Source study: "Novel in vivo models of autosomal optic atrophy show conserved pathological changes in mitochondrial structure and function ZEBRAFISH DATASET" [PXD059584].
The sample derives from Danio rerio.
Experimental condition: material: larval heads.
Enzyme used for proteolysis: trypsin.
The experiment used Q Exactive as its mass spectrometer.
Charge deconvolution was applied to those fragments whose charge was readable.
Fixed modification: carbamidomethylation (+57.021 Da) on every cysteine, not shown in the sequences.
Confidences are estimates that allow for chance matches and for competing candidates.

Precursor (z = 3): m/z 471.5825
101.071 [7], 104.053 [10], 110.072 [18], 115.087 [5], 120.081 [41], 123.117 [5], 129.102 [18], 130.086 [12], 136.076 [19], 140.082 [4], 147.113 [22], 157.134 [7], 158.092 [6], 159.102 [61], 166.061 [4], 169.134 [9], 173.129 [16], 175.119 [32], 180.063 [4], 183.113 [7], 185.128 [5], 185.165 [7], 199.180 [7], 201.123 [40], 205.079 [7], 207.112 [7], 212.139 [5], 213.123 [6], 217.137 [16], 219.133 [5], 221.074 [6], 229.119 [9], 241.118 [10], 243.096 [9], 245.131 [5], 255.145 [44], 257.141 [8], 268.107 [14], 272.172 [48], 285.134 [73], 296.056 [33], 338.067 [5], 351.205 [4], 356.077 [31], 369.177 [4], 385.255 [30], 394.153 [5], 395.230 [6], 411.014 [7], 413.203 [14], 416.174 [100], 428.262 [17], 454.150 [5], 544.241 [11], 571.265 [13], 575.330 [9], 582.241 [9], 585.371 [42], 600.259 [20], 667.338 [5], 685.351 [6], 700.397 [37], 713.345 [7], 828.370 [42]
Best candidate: FHMPSLDISLPR (prob. 99%)
PTMs: none
Elemental formula: C64H101N17O17S
Error: -1.8 ppm
Intensity explained: 59%
Bond coverage: 8 of 11
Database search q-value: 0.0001
Taxon: Danio rerio
Order taken from the database: F1-H2, P4-S5, I8-S9
Peak labels: [(104.05, "immonium M"), (110.07, "immonium H"), (120.08, "immonium F"), (158.09, "y1-NH3"), (173.13, "internal SL-CO"), (175.12, "y1"), (183.11, "internal SL-H2O"), (201.12, "internal SL"), (229.12, "internal LD"), (255.15, "y2-NH3"), (257.14, "a2"), (272.17, "y2"), (285.13, "b2"), (385.26, "y3"), (413.20, "internal PSLD"), (416.17, "b3"), (585.37, "y5"), (600.26, "b5"), (685.35, "a6"), (700.40, "y6"), (713.35, "b6"), (828.37, "b7")]